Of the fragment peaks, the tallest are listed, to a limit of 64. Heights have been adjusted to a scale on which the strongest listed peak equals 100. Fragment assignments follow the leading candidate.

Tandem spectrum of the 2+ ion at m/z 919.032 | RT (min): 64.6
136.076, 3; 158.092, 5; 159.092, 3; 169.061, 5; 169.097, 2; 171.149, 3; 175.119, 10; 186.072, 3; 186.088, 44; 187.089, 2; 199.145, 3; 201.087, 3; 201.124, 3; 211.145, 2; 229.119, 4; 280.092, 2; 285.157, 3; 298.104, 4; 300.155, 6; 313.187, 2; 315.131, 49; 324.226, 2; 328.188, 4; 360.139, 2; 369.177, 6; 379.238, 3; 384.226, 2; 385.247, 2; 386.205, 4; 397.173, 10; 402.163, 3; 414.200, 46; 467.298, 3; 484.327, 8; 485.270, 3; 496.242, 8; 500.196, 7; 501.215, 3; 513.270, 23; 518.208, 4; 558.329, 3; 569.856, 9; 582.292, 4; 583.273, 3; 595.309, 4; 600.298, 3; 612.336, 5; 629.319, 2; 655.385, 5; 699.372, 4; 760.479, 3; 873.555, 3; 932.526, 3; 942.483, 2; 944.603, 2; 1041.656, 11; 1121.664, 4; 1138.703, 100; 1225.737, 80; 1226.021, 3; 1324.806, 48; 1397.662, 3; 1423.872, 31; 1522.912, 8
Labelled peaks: 175.119 y1, 484.327 y4, 760.479 y6, 873.555 y7, 944.603 y8, 1041.656 y9, 1138.703 y10, 569.856 y10^2, 1225.737 y11, 1324.806 y12, 1423.872 y13, 186.088 b2, 315.131 b3, 414.200 b4, 513.270 b5, 612.336 b6, 699.372 b7, 467.298 y4-NH3, 1121.664 y10-NH3, 169.061 b2-NH3, 298.104 b3-NH3, 397.173 b4-NH3, 496.242 b5-NH3, 595.309 b6-NH3, 158.092 a2, 386.205 a4, 485.270 a5, 169.097 internal PA, 171.149 internal VV-CO, 199.145 internal VV, 201.087 internal AE, 201.124 internal EV-CO, 211.145 internal LP, 229.119 internal EV, 300.155 internal AEV, 328.188 internal EVV, 379.238 internal PPAL, 385.247 internal VVVS, 558.329 internal PALYL, 655.385 internal PPALYL, 136.076 immonium Y, 187.089 b2 M+1
Assignment: NAEVVVSPPALYLPLVR (almost certain)
Molecular formula: C86H141N21O23; Bonds covered: 12 of 16; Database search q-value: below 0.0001; From protein: Triosephosphate isomerase (FUG_LOCUS103904, A0A2H3G528); Protein's organism: Gibberella zeae; Precursor neutral mass: 1836.049 Da

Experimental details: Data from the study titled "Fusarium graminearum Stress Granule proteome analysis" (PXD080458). Source organism: Fusarium graminearum. The sample: extract: stress granule-enriched fraction. Peptides were produced with trypsin as the protease. The peptides were measured on Q Exactive.